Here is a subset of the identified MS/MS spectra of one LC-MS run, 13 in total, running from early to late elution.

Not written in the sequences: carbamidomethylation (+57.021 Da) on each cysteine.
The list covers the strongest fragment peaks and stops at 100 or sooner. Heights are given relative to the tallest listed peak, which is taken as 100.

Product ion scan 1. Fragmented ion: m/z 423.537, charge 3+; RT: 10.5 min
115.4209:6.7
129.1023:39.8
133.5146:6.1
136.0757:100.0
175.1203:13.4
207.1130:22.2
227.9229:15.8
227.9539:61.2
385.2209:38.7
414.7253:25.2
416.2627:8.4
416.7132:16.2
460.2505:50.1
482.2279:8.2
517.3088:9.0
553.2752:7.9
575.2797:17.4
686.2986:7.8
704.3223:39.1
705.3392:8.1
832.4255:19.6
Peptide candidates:
  YAAMKEGNQEK - very high
Calculated mass: 1267.5867 Da; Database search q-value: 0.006; Observed mass: 1267.589 Da
Peak annotations: 129.10 is y1-H2O, 136.08 is Imm-Y, 207.11 is a2, 416.71 is y7++, 482.23 is y8++, 553.28 is y10++, 575.28 is y5, 686.30 is y6-H2O, 704.32 is y6, 832.43 is y7

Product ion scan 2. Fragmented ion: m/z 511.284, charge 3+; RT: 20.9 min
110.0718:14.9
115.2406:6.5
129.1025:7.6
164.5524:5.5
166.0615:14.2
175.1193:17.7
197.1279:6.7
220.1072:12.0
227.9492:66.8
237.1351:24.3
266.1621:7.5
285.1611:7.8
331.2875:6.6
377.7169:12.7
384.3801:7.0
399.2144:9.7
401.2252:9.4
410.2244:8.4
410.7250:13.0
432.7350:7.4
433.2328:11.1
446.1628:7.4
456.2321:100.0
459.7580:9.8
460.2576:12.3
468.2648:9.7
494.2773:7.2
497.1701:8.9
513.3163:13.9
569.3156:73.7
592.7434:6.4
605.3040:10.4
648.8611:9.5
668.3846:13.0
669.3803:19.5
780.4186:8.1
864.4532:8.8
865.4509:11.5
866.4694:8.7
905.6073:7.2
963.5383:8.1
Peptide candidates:
  VHKEIEQVIGSHR - very high
Calculated mass: 1530.8267 Da; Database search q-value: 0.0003; Observed mass: 1530.830 Da
Peak annotations: 110.07 is Imm-H, 175.12 is y1, 220.11 is y4-NH3++, 237.14 is b2, 266.16 is internal HK, 285.16 is y5++, 399.21 is y3, 432.74 is b7++, 456.23 is y4, 494.28 is b4, 569.32 is y5, 668.38 is y6, 864.45 is b7, 963.54 is b8

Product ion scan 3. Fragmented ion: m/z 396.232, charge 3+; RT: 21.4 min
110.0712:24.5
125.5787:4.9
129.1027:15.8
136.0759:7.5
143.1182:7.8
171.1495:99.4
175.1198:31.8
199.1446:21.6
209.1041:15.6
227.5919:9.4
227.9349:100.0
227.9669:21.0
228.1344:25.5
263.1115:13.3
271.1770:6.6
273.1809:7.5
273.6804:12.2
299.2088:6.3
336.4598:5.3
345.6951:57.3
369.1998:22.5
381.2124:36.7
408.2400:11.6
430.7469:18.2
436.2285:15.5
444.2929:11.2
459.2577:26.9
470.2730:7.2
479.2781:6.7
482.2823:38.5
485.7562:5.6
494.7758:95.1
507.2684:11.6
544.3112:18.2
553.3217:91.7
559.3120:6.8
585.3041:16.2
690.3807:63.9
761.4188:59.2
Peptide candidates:
  VVAGVAHALGHR - very high
Calculated mass: 1185.6731 Da; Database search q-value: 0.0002; Source protein: Hemoglobin subunit beta (LOC110343833, A0AAX6SJR5); Observed mass: 1185.674 Da
Peak annotations: 110.07 is Imm-H, 171.15 is a2, 175.12 is y1, 199.14 is b2, 209.10 is internal AH, 228.13 is internal VAG, 345.70 is y6++, 369.20 is y3, 381.21 is y7++, 430.75 is y8++, 459.26 is y9++, 482.28 is y4, 494.78 is y10++, 544.31 is y11++, 553.32 is y5, 690.38 is y6, 761.42 is y7

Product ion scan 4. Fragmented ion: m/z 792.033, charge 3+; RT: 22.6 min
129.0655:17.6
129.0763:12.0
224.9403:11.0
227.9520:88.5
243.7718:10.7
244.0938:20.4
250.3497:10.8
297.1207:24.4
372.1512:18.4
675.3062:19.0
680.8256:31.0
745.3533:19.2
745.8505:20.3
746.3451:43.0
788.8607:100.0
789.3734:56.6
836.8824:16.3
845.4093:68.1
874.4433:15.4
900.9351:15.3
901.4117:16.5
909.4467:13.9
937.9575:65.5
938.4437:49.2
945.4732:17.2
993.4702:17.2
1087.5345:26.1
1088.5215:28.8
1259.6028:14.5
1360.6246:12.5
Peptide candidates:
  GAAGDQGQLSETGDAAAKAQEENR - very high
Calculated mass: 2373.0793 Da; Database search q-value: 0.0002; Source protein: B-cell receptor-associated protein (Bcap31, A0AAX6SFM9); Observed mass: 2373.077 Da
Peak annotations: 129.07 is b2, 244.09 is internal DQ, 372.15 is b5, 675.31 is y5, 680.83 is y13++, 745.35 is y14++, 745.85 is y14++ isotope, 746.35 is y6, 788.86 is y15++, 836.88 is y16-NH3++, 845.41 is y16++, 874.44 is y7, 900.94 is y17-NH3++, 909.45 is y17++, 937.96 is y18++, 945.47 is y8, 993.47 is y19-NH3++, 1087.53 is y10, 1259.60 is y12, 1360.62 is y13

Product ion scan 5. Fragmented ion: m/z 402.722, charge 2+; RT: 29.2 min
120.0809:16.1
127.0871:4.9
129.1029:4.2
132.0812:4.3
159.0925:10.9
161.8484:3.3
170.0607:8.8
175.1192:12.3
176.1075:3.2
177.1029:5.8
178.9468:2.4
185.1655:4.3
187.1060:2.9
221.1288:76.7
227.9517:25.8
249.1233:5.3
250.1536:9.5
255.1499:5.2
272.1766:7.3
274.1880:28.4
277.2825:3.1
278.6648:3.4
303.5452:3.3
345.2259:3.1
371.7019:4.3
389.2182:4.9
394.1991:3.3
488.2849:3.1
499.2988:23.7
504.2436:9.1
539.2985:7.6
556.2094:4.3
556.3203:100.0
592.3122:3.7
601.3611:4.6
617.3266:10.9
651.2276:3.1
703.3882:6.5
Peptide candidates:
  TFGPGGLR - high
Calculated mass: 803.4290 Da; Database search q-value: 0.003; Source protein: Indolethylamine N-methyltransferase (INMT, G5C3J7); Observed mass: 803.429 Da
Peak annotations: 120.08 is Imm-F, 175.12 is y1, 221.13 is a2, 249.12 is b2, 250.15 is y5++, 278.66 is y6++, 345.23 is y3, 499.30 is y5, 539.30 is y6-NH3, 556.32 is y6, 703.39 is y7

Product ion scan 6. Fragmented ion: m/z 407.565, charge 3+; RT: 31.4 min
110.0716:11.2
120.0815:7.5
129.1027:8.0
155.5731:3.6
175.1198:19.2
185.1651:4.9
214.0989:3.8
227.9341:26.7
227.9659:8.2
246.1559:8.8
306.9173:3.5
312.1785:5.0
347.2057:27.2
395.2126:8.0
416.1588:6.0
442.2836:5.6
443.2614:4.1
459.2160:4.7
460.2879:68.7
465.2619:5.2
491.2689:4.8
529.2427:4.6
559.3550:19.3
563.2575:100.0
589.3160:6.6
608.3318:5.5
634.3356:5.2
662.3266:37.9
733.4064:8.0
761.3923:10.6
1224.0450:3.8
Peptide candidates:
  RFSGDVVLTAR - very high
Calculated mass: 1219.6673 Da; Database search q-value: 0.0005; Observed mass: 1219.673 Da
Peak annotations: 120.08 is Imm-F, 175.12 is y1, 246.16 is y2, 347.21 is y3, 442.28 is y4-H2O, 443.26 is y4-NH3, 460.29 is y4, 559.36 is y5, 563.26 is b5, 634.34 is a6, 662.33 is b6, 761.39 is b7

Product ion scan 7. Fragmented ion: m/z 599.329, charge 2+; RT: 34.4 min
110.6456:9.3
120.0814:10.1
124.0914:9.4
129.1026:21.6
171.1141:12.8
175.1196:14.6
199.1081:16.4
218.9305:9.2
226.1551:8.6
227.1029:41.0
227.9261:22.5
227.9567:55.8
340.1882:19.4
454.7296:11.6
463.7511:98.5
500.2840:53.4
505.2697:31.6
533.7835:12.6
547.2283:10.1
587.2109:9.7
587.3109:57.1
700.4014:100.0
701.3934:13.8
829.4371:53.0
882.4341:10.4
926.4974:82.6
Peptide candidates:
  LGTPELSPVER - very high
Calculated mass: 1196.6401 Da; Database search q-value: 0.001; Source protein: Acetyl-CoA carboxylase 1 (Acaca, A0AAX6QN56); Observed mass: 1196.643 Da
Peak annotations: 171.11 is b2, 175.12 is y1, 199.11 is internal TP, 227.10 is internal PE, 340.19 is internal PEL, 463.75 is y8++, 500.28 is y4, 505.27 is y9-H2O++, 533.78 is y10-H2O++, 587.31 is y5, 700.40 is y6, 829.44 is y7, 926.50 is y8

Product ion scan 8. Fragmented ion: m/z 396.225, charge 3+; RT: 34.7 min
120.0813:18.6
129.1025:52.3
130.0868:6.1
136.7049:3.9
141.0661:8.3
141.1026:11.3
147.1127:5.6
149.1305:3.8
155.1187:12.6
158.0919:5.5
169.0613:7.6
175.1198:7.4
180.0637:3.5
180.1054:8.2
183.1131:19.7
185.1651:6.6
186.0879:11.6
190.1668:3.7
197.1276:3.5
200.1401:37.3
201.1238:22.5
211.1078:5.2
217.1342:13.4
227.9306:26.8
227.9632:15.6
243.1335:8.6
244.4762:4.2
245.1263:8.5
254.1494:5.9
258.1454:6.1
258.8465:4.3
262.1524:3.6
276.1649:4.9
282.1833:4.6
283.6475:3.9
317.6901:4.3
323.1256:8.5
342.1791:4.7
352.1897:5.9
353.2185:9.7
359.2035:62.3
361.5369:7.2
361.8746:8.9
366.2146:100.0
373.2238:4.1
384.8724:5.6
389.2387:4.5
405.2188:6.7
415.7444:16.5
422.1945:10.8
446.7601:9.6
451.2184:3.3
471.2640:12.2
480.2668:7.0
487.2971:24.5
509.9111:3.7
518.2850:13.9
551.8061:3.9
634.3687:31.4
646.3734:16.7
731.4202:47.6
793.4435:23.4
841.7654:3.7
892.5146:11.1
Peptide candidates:
  NIEVPFKPSR - very high
Calculated mass: 1185.6506 Da; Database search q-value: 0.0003; Source protein: Cytoplasmic aconitate hydratase (Aco1, G5C354); Observed mass: 1185.653 Da
Peak annotations: 120.08 is Imm-F, 158.09 is y1-NH3, 175.12 is y1, 180.11 is y3++, 197.13 is internal VP, 200.14 is a2, 211.11 is b2-NH3, 243.13 is internal IE, 245.13 is y2-NH3, 262.15 is y2, 317.69 is y5++, 342.18 is y3-NH3, 359.20 is y3, 366.21 is y6++, 373.22 is internal PFK, 415.74 is y7++, 471.26 is y8-H2O++, 480.27 is y8++, 487.30 is y4, 634.37 is y5, 731.42 is y6

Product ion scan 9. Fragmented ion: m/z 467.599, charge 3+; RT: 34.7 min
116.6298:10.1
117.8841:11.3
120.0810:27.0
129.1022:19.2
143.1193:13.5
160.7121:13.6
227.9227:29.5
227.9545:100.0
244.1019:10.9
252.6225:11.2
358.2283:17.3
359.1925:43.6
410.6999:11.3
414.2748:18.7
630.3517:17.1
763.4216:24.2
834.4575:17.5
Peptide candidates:
  KKPEFLEGLPDK - high
Calculated mass: 1399.7711 Da; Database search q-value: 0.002; Observed mass: 1399.775 Da
Peak annotations: 120.08 is Imm-F, 129.10 is b2++, 359.19 is y3, 630.35 is b5

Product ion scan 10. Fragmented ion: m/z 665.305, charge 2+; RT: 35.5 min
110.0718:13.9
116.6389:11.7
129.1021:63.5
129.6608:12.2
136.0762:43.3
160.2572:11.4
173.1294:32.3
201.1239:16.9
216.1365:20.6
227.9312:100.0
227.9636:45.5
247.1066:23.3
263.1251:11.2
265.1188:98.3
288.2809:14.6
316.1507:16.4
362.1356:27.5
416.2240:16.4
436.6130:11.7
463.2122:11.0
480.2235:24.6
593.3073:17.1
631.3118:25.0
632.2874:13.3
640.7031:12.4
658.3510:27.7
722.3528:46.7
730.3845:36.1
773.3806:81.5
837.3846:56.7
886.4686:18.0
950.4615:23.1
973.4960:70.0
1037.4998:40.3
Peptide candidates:
  EYSLDEIM(ox)ASR - very high
Calculated mass: 1328.5918 Da; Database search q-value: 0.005; Observed mass: 1328.595 Da
Peak annotations: 136.08 is Imm-Y, 265.12 is a2, 316.15 is internal SLD, 362.14 is b3-H2O, 416.22 is y4-CH4SO, 480.22 is y4, 593.31 is y5, 658.35 is y6-CH4SO, 722.35 is y6, 773.38 is y7-CH4SO, 837.38 is y7, 886.47 is y8-CH4SO, 950.46 is y8, 973.50 is y9-CH4SO, 1037.50 is y9

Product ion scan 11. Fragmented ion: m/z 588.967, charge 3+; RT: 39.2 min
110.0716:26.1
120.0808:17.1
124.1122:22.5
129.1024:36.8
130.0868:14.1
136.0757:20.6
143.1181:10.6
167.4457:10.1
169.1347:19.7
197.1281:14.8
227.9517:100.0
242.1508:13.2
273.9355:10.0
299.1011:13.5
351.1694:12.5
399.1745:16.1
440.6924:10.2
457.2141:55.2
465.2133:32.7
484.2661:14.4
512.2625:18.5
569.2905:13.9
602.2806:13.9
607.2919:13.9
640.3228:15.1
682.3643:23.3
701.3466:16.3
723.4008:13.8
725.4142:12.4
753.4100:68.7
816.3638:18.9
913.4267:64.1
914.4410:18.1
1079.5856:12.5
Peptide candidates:
  GFGHIGIAVPDVHSACK - very high
Calculated mass: 1763.8777 Da; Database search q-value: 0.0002; Source protein: Lactoylglutathione lyase (Glo1, G5B9F4); Observed mass: 1763.879 Da
Peak annotations: 110.07 is Imm-H, 120.08 is Imm-F, 129.10 is y1-H2O, 130.09 is y1-NH3, 169.13 is internal VP-CO, 197.13 is internal VP, 242.15 is internal GIA, 351.17 is y6++, 399.17 is b4, 457.21 is y8++, 465.21 is y4, 484.27 is a5, 512.26 is b5, 569.29 is b6, 602.28 is y5, 682.36 is b7, 701.35 is y6, 725.41 is a8, 753.41 is b8, 816.36 is y7, 913.43 is y8

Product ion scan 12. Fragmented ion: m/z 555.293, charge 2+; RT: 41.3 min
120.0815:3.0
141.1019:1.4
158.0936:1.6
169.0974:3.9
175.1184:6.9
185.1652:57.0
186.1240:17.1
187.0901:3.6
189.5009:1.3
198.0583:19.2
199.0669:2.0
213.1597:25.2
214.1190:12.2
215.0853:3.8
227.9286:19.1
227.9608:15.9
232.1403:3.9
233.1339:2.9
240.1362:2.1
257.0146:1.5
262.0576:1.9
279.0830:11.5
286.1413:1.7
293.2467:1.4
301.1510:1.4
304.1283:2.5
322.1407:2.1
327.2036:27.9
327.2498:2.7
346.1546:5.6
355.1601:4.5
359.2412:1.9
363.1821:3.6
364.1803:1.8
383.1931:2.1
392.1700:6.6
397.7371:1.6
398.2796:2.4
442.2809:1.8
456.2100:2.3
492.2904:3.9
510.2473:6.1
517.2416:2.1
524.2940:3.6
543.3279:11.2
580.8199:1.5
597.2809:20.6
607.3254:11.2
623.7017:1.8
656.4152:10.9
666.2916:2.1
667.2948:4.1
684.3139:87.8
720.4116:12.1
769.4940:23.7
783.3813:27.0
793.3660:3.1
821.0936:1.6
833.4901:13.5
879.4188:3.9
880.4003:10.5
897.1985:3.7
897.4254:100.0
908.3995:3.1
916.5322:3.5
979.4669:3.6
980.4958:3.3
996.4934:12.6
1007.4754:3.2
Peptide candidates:
  IVNVSSFMGR - very high
Calculated mass: 1108.5699 Da; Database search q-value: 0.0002; Source protein: 17-beta-hydroxysteroid dehydrogenase type 6 (HSD17B6, G5BB63); Observed mass: 1108.571 Da
Peak annotations: 120.08 is Imm-F, 158.09 is y1-NH3, 175.12 is y1, 185.17 is a2, 186.12 is internal VN-CO, 213.16 is b2, 214.12 is internal VN, 232.14 is y2, 301.15 is internal NVS, 304.13 is internal SSF-H2O, 322.14 is internal SSF, 327.20 is b3, 346.15 is y3-NH3, 363.18 is y3, 383.19 is y7-H2O++, 510.25 is y4, 597.28 is y5, 684.31 is y6, 783.38 is y7, 879.42 is y8-H2O, 880.40 is y8-NH3, 897.43 is y8, 979.47 is y9-NH3, 996.49 is y9
Another precursor seems to contribute: MM(ox)LLTM(ox)IAR/2 at m/z 556.29, with 279.08 is b2, 359.24 is y3, 392.17 is b3, 607.33 is y5, 720.41 is y6, 833.49 is y7

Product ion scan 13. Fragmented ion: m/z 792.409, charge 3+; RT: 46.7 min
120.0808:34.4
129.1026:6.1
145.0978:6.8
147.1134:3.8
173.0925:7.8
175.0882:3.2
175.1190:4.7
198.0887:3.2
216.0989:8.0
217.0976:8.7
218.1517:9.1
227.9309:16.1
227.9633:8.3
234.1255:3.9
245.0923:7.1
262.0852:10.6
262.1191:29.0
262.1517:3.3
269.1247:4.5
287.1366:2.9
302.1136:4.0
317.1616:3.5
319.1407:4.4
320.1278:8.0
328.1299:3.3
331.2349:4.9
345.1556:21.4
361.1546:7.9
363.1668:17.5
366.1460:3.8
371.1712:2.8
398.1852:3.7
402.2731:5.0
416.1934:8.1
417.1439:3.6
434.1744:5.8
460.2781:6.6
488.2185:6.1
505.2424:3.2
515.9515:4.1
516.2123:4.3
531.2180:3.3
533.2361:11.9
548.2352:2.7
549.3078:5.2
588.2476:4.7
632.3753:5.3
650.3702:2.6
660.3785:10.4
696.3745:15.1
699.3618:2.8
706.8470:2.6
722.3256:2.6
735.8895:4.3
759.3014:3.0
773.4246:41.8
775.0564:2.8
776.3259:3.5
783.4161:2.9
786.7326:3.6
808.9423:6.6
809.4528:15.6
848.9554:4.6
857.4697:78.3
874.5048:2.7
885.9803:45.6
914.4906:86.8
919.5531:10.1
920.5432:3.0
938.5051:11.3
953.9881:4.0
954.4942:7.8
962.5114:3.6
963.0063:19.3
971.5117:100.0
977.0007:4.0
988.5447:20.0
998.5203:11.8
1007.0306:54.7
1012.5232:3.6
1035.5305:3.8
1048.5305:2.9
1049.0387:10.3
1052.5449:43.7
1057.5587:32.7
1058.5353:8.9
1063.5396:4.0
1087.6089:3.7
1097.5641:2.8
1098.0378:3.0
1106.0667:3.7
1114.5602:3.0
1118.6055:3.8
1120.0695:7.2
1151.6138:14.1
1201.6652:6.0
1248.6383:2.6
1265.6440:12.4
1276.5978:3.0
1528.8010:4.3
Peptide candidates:
  FNTANGGPAPEAITDRIFQISR - very high
Calculated mass: 2374.2030 Da; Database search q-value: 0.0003; Observed mass: 2374.205 Da
Peak annotations: 120.08 is Imm-F, 145.10 is internal TA-CO, 173.09 is internal TA, 175.12 is y1, 198.09 is internal NT-H2O, 216.10 is internal NT, 234.13 is a2, 245.09 is b2-NH3, 262.12 is b2, 262.15 is y2, 269.12 is internal NTA-H2O, 287.14 is internal NTA, 345.16 is b3-H2O, 363.17 is b3, 416.19 is b4-H2O, 460.28 is y7++, 531.22 is b5-NH3, 588.25 is b6-NH3, 660.38 is y11++, 773.42 is y13++, 786.73 is precursor-NH3+++, 808.94 is y14++, 848.96 is y15-NH3++, 857.47 is y15++, 885.98 is y16++, 914.49 is y17++, 919.55 is y7, 962.51 is y18-H2O++, 963.01 is y18-NH3++, 971.51 is y18++, 998.52 is y19-NH3++, 1007.03 is y19++, 1048.53 is b20-H2O++, 1057.56 is y20++, 1106.07 is y21-NH3++, 1118.61 is y9-NH3, 1528.80 is y13-NH3

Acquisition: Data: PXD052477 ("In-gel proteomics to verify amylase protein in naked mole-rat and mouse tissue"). Organisms in this study: Mus musculus and Heterocephalus glaber. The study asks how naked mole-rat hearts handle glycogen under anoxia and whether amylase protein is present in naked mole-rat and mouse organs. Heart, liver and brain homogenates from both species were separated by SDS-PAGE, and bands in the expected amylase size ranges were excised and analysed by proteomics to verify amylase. Tissue homogenized in RIPA, SDS-PAGE, gel bands (22-65 kDa) excised, reduced, alkylated, trypsin digested, StageTip cleanup; nanoLC C18 on Orbitrap Exploris 480 with FAIMS (-40/-60 V), DDA top 12. The sample: extract: in-gel tryptic digest. Protease used: trypsin. Fragmentation by HCD; spectra measured on Orbitrap Exploris 480.